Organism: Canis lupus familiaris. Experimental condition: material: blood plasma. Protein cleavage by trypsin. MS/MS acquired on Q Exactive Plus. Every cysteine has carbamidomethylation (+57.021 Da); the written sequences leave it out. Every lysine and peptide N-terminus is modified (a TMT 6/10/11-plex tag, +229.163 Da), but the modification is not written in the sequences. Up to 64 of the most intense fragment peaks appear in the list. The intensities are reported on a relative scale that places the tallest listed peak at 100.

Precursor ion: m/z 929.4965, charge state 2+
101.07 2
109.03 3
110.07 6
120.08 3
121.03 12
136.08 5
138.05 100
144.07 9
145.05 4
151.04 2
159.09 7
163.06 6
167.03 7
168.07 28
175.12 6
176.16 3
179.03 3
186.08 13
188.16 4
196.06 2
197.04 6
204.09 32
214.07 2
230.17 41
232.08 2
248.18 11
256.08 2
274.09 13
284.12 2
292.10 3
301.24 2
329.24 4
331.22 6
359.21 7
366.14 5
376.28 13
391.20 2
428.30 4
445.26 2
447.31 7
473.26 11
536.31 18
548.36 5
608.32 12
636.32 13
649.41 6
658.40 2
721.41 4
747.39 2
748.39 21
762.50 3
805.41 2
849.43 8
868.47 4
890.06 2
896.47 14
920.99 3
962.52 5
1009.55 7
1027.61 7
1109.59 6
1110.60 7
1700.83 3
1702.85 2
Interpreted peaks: 376.28 (y1 +K), 536.31 (y2 +C), 748.39 (y4 +PD), 849.43 (y5 +T), 962.52 (y6 +L), 1109.59 (y7 +F), 359.21 (b1 +E), 473.26 (b2 +N), 636.32 (b3 +Y), 896.47 (b5 +LF), 1009.55 (b6 +L), 1110.60 (b7 +T), 331.22 (a1), 445.26 (a2), 608.32 (a3), 868.47 (a5), 920.99 (parent-NH3^2), 391.20 (int NYL), 120.08 (immonium F), 136.08 (immonium Y), 230.17 (tag ion)
Likeliest peptide: ENYLFLTPDCK
Certainty: almost certain, 99%
Modified residues: only the fixed ones
Calculated monoisotopic mass: 1856.9748 Da
Error: +2.0 ppm
Explained intensity: 37%
Measured neutral mass: 1856.978 Da